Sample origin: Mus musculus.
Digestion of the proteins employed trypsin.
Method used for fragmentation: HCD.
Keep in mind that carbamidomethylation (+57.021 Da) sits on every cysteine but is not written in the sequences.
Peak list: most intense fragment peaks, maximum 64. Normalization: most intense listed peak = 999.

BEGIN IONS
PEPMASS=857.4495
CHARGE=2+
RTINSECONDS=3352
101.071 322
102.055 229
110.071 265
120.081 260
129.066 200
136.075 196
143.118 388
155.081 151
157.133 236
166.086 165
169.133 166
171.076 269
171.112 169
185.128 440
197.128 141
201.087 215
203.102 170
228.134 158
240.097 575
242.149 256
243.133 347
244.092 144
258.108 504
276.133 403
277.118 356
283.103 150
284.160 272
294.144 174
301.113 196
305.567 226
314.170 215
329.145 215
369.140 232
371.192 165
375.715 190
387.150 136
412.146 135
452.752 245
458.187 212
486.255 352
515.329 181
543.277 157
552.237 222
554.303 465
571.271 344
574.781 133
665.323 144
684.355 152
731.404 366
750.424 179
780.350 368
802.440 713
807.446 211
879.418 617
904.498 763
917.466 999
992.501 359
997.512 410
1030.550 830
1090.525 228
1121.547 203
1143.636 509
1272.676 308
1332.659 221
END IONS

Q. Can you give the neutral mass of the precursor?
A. The expression (m/z − 1.00728) × 2 evaluates to 1712.884 Da.

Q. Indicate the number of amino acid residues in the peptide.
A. Number of residues: 15.

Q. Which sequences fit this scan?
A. IAEQELLDASERVQL (highly likely, 90%)

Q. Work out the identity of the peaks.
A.
immonium Q	101.07
immonium E	102.06
a2	157.13
b2	185.13
y2-H2O	242.15
y2-NH3	243.13
b3	314.17
int(AEQ)	329.15
int(EQE-H2O)	369.14
int(QEL)	371.19
int(EQE)	387.15
int(AEQE)	458.19
y4	515.33
a5	543.28
b5	571.27
b6	684.36
y6	731.40
y7	802.44
y8	917.47
y9	1030.55
y10	1143.64
y11	1272.68

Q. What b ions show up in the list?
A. b2, b3, b5 and b6.